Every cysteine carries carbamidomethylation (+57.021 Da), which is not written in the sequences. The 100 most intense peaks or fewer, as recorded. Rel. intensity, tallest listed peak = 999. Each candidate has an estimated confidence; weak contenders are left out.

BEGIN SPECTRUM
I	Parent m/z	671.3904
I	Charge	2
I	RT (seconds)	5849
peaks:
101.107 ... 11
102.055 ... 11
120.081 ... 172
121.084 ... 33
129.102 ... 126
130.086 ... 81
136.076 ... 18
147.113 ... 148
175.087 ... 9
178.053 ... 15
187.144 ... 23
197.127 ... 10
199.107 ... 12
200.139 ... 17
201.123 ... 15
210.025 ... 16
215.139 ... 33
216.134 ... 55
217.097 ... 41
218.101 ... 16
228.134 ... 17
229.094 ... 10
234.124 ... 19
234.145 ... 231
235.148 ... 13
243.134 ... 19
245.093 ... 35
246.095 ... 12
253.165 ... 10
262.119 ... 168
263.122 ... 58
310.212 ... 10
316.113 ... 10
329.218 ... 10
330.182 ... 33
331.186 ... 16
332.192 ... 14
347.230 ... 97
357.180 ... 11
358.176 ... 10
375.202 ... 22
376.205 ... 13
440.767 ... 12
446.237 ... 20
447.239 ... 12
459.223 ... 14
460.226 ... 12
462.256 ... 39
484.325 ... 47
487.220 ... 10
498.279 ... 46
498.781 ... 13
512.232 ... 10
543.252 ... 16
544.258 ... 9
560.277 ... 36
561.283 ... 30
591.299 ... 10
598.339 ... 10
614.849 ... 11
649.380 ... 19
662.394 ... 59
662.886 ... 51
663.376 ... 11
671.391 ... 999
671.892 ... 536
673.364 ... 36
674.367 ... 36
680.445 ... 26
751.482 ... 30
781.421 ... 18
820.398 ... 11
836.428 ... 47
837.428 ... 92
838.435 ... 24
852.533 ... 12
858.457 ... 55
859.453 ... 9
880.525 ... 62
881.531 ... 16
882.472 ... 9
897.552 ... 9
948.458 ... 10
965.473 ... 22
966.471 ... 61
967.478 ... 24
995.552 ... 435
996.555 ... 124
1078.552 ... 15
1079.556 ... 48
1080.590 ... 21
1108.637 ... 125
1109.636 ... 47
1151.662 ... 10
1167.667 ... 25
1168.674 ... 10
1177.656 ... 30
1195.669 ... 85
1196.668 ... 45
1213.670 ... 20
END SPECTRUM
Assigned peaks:
671.39	precursor^2
671.89	precursor^2 13C
995.55	b9
234.15	y2
147.11	y1
129.10	y1-H2O
1108.64	b10
996.56	b9 13C
347.23	y3
1195.67	b11
130.09	y1-NH3
880.53	b8
858.46	y8
216.13	y2-H2O
1109.64	b10 13C
484.33	b4
498.28	b9^2
1196.67	b11 13C
462.26	y4
215.14	b2
751.48	b7
1177.66	b11-H2O
680.45	b6
1167.67	a11
187.14	a2
881.53	b8 13C
201.12	int. LS
235.15	y2 13C
498.78	b9^2 13C
440.77	b8^2
852.53	a8
101.11	imm(K)
614.85	y11^2
102.06	imm(E)
512.23	int. PVAED
591.30	y5
310.21	b3-H2O
598.34	b11^2
1168.67	a11 13C
316.11	int. AED
197.13	b2-H2O
329.22	y3-H2O
859.45	y8 13C
Candidate peptides:
1. LTLRPVAEDLSK, probability 99%
Error: -0.1 ppm
Intensity explained: 70%
Stretches of unproven order: L3-R4, P5-V6
Probable co-eluting peptide: FNLEYINNNAK (2+, m/z 670.34): b2 262.12, y3 332.19, b3 375.20, y4 446.24, y5 560.28, y6 673.36, y7 836.43, y8 965.47, y9 1078.55

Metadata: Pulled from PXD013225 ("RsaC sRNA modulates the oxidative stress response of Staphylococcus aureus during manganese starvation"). Sample from Staphylococcus aureus. Sample conditions: material: cytoplasmic proteins; method: label-free nanoLC-MS/MS. Proteolysis was carried out with trypsin.